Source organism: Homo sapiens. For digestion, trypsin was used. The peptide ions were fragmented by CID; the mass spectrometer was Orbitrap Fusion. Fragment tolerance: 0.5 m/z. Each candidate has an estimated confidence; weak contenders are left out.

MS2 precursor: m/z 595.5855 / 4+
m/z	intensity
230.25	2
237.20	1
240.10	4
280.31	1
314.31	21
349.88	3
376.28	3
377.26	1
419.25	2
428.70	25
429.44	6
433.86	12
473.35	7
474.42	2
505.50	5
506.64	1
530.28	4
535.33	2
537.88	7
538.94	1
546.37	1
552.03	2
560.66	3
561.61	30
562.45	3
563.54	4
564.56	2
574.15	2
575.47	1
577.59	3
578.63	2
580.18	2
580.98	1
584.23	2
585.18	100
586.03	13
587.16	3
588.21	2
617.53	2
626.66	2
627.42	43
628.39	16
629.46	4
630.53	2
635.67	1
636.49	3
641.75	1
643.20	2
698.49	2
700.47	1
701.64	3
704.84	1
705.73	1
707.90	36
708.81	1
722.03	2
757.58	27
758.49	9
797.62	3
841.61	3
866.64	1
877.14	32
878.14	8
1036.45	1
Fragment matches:
314.31 → y4++
349.88 → y5++
376.28 → y1+
377.26 → y1+ isotope
419.25 → b6++
433.86 → y7++
473.35 → y2+
474.42 → y2+ isotope
530.28 → y3+
627.42 → y4+
628.39 → y4+ isotope
698.49 → y5+
722.03 → b13++
757.58 → b14++
841.61 → b16++
877.14 → b17++
Suggested sequence: [TMT6plex]-GSTHPQPGVSPPAAPAAPGPK[TMT6plex] 90%
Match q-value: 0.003 | Protein match: Glutaminase kidney isoform, mitochondrial (GLS, O94925) | Residues: 86-106 | Protein's organism: Homo sapiens | Neutral mass: 2378.313 Da | Order not fixed by the main ion series: G1-Q6, P7-A13, P15-A16